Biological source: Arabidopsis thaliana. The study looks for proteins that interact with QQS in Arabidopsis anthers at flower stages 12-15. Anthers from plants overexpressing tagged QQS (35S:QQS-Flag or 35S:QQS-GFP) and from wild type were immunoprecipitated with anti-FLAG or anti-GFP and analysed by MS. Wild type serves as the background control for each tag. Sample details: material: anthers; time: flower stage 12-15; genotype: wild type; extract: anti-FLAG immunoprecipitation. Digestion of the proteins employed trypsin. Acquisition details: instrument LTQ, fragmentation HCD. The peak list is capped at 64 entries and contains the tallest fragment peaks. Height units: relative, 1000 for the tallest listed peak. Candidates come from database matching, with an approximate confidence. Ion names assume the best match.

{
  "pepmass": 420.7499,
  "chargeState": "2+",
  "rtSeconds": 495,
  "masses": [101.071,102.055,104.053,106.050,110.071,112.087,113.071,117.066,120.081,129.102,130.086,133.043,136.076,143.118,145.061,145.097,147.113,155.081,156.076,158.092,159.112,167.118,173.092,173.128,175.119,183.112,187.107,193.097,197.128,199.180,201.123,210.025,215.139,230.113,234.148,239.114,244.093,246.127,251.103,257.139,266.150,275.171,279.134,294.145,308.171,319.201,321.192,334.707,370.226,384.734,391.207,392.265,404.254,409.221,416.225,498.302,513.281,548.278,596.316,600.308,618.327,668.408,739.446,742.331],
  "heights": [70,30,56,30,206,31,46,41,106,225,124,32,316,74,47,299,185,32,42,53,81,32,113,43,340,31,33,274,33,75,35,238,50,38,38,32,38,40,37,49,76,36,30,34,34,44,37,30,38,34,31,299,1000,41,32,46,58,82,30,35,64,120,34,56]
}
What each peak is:
| m/z | ion |
|---|---|
| 145.10 | a(2) |
| 129.10 | y(1)-H2O |
| 110.07 | Imm-H |
| 147.11 | y(1) |
| 130.09 | y(1)-NH3 |
| 668.41 | y(6) |
| 173.09 | b(2) |
| 498.30 | y(4) |
| 409.22 | internal-GIHT |
| 370.23 | y(7)++ |
| 230.11 | b(3) |
| 739.45 | y(7) |
| 308.17 | internal-GIH |
| 155.08 | b(2)-H2O |
| 334.71 | y(6)++ |
Assignment: TAGIHTLK
Assignment confidence: 98%
Calculated mass: 839.4865 Da
Share of listed intensity explained: 26%
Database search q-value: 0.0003
Neutral mass: 839.485 Da
Residues whose order the peaks leave open: H5-L7